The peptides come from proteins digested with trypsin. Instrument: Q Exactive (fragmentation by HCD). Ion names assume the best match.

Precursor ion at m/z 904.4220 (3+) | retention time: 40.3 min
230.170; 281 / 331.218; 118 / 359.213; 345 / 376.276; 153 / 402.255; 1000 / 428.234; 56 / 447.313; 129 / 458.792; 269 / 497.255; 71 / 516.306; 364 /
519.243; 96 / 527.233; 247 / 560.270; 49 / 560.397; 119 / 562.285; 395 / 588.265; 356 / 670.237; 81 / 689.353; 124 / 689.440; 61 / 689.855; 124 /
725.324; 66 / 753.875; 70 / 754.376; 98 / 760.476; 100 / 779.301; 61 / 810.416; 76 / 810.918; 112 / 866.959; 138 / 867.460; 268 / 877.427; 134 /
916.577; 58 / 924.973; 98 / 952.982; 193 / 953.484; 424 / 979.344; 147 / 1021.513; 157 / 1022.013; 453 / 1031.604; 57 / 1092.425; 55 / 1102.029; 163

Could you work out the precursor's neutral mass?
2710.244 Da, found by subtracting 1.00728 from the m/z and multiplying the difference by 3.

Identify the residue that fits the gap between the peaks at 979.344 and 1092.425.
Observed difference: 113.081. Matching residue: leucine or isoleucine (L/I). Residue mass: 113.084.

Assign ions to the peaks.
376.28 (y1) | 447.31 (y2) | 560.40 (y3) | 689.44 (y4) | 760.48 (y5) | 916.58 (y6) | 458.79 (y6²⁺) | 1031.60 (y7) | 516.31 (y7²⁺) | 689.35 (y10²⁺) | 753.88 (y11²⁺) | 810.42 (y12²⁺) | 866.96 (y13²⁺) | 952.98 (y15²⁺) | 1021.51 (y16²⁺) | 359.21 (b1) | 670.24 (b3) | 979.34 (b6) | 1092.43 (b7) | 331.22 (a1) | 230.17 (intact tag) | 689.86 (y10²⁺+i) | 754.38 (y11²⁺+i) | 810.92 (y12²⁺+i) | 867.46 (y13²⁺+i) | 953.48 (y15²⁺+i)

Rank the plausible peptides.
(tmt)-EC(triox)C(cam)HGDLLEC(cam)ADDRAELAK(tmt) 90%

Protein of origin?
Albumin (Alb, P02770), residues 268 to 286.